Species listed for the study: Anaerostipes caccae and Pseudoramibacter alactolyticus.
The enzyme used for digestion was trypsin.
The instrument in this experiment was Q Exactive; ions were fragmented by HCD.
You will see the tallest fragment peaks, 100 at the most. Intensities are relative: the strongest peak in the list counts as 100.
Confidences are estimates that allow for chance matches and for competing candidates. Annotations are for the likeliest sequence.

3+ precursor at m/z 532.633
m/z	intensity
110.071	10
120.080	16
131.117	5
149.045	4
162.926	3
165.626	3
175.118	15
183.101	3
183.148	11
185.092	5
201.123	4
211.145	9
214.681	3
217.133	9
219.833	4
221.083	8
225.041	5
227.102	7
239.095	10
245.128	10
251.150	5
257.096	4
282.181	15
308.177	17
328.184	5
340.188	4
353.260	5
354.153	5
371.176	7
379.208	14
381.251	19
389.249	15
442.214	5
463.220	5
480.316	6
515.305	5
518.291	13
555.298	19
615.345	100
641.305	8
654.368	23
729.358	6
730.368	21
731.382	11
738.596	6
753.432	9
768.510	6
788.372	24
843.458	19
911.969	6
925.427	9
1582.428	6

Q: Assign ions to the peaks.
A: {"y1 +R": 175.118, "y3 +LT": 389.249, "y4 +E": 518.291, "y5 +P": 615.345, "y5^2": 308.177, "y6 +D": 730.368, "y7 +L": 843.458, "b3 +LC(cam)P": 371.176, "b5 +LA": 555.298, "b6 +V": 654.368, "b7 +V": 753.432, "internal PL-CO": 183.148, "internal PL": 211.145, "internal PE": 227.102, "internal PLA": 282.181, "internal VLD": 328.184, "internal PEL": 340.188, "internal PLAV": 381.251, "internal C(cam)PLA": 442.214, "internal PLAVV": 480.316}

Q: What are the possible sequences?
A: LC(cam)PLAVVLDPELTR (prob. 0.99)